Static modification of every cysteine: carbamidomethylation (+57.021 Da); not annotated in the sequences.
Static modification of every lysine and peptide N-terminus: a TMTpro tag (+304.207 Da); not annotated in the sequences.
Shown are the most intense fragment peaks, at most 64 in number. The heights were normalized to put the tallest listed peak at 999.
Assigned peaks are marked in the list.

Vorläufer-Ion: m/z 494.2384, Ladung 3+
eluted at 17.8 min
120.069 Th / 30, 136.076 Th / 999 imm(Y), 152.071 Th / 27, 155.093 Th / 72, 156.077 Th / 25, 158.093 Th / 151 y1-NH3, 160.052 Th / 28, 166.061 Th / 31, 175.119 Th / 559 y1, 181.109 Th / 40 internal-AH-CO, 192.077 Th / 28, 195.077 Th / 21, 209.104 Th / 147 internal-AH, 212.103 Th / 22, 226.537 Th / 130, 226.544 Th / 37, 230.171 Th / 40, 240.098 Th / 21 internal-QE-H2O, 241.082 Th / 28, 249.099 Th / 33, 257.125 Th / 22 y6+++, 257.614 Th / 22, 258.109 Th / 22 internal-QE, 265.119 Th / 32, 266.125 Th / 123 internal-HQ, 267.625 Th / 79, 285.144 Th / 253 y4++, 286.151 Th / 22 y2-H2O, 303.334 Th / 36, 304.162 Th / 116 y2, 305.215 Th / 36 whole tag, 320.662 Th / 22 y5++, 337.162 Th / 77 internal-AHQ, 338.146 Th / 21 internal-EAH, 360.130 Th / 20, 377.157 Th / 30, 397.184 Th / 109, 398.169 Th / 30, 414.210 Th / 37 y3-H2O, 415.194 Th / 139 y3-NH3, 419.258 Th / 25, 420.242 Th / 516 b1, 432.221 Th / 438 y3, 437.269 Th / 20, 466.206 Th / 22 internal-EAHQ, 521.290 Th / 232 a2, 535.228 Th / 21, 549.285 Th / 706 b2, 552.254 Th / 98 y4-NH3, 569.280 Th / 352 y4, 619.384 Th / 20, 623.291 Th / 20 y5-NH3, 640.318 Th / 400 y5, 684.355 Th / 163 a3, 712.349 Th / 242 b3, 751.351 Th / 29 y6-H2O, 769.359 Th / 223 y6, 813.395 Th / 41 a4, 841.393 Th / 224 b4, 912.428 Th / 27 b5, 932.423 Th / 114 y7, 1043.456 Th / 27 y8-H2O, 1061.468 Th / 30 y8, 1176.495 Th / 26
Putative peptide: DEYEAHQER
Posterior probability: 99%
Not ruled out: none in contention
Molecular formula: C56[13C]7H94N16[15N]2O23; Calculated monoisotopic mass: 1479.6915 Da; Share of listed intensity explained: 87%; Cleavages seen: 8 of 8; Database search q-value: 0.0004; Protein match: E3 ubiquitin-protein ligase RING2 (Rnf2, Q4KLY4); Neutral mass: 1479.693 Da

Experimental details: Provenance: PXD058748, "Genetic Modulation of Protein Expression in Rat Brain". The sample comes from Rattus norvegicus. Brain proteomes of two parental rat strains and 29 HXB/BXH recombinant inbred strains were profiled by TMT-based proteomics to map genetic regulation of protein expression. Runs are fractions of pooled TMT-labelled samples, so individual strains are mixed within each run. Experimental condition: material: whole brain. Digestion of the proteins employed trypsin. Acquisition details: instrument Orbitrap Fusion, fragmentation HCD.